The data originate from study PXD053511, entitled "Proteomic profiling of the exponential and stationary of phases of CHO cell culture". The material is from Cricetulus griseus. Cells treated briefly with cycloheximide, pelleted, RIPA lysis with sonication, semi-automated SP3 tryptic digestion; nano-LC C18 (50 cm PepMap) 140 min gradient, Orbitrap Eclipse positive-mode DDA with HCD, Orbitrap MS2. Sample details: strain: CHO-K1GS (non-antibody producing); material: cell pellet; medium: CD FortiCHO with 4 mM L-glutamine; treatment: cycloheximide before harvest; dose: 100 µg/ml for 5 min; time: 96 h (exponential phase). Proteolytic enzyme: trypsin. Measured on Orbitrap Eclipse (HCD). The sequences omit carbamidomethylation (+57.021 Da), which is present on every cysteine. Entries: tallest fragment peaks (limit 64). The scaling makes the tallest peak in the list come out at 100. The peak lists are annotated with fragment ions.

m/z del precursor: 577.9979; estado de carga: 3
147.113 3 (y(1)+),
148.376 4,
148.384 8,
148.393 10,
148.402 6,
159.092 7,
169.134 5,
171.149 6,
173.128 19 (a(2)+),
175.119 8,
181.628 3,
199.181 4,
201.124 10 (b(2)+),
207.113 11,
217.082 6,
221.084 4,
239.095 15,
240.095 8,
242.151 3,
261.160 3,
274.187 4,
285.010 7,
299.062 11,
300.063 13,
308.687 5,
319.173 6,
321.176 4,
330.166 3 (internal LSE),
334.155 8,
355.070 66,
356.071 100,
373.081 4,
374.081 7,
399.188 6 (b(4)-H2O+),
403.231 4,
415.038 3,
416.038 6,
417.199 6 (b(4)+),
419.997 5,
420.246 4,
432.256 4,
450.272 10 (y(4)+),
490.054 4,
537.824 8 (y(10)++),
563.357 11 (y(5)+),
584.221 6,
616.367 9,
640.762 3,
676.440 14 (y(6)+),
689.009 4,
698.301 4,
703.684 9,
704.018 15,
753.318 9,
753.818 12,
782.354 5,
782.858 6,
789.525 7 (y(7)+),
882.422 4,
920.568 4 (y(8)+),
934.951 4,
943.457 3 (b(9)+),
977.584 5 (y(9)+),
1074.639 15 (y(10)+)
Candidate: SLSEIQPGMLLIGFVK
Match confidence: 0.99
Modifications: none | Calculated mass: 1730.9641 Da | Explained intensity: 21% | Bond coverage: 10 of 15 | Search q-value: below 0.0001 | Order taken from the database: S1-L2, S3-E4, I5-Q6, G13-V15